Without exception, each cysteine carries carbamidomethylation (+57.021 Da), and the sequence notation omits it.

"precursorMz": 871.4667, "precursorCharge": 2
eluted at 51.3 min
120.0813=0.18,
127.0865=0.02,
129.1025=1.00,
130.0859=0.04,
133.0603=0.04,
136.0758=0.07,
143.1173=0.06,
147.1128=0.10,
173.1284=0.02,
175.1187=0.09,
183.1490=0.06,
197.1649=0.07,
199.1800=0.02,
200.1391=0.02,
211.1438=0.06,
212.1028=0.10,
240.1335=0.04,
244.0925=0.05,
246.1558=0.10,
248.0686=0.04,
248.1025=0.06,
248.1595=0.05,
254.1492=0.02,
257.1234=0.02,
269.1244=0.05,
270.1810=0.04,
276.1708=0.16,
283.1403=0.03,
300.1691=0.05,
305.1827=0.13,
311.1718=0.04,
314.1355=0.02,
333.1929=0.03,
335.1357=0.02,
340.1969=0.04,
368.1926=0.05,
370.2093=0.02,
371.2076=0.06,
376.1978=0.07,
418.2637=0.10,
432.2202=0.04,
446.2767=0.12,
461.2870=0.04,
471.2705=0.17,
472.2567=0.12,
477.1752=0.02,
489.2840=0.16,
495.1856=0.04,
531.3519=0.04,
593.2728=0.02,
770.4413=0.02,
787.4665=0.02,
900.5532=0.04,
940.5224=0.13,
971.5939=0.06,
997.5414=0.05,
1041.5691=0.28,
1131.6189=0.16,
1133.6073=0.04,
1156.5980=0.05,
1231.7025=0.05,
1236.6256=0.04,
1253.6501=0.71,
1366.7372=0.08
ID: [+43.0058]-GFKLPDTPQGLLGEAR - confident
Bonds covered: 9 of 15 | Protein's organism: Homo sapiens | Measured neutral mass: 1740.919 Da | Order not fixed by the main ion series: G1-F2, P8-L12, G13-E14
Fragment ions: 120.0813 imm F, 175.1187 y1, 246.1558 y2, 248.1025 b2, 283.1403 int PQG, 314.1355 int PDT, 376.1978 b3, 432.2202 y4, 461.2870 a4, 471.2705 b4-H2O, 472.2567 b4-NH3, 489.2840 b4, 940.5224 y9, 1041.5691 y10, 1156.5980 y11, 1236.6256 y12-NH3, 1253.6501 y12, 1366.7372 y13

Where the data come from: Organism of origin: Homo sapiens. The sample: material: lung tissue; clinical group: lung squamous cell carcinoma tumor; method: label-free LC-MS/MS, Q Exactive, basic reversed-phase fractionation; fraction: bRPLC fraction 06. For digestion, trypsin was used. MS/MS fragmentation: HCD.